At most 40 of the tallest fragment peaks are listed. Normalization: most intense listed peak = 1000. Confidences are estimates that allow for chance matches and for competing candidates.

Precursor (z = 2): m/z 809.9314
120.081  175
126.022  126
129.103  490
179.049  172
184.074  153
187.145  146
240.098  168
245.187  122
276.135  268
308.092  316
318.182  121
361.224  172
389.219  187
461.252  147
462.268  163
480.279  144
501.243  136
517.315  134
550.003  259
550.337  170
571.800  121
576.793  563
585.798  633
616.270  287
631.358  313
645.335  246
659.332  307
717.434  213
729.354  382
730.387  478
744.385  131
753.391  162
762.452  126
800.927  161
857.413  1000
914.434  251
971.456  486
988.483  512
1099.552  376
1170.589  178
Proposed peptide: [Acetyl]-SQSRDLQGGKAFGLL
Certainty: 0.99
Modifications: acetylation on the N-terminus
Calculated monoisotopic mass: 1617.8475 Da
Mass error: +0.5 ppm
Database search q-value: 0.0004
Protein's organism: Mus musculus
Measured neutral mass: 1617.848 Da
Peak labels: 245.187 (y2), 762.452 (y8), 501.243 (b4), 616.270 (b5), 729.354 (b6), 857.413 (b7), 914.434 (b8), 971.456 (b9), 1099.552 (b10), 1170.589 (b11), 585.798 (b11^2), 659.332 (b12^2), 744.385 (b14^2), 240.098 (b2-18), 576.793 (b11-18^2), 800.927 (p-18^2), 276.135 (internal AFG), 318.182 (internal FGL), 389.219 (internal AFGL), 120.081 (imm F)

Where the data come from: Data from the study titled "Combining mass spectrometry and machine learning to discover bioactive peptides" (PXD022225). This one is from Mus musculus. Was there a digestion step? No, the peptides were measured without protease treatment. The technique used to fragment the peptides was HCD.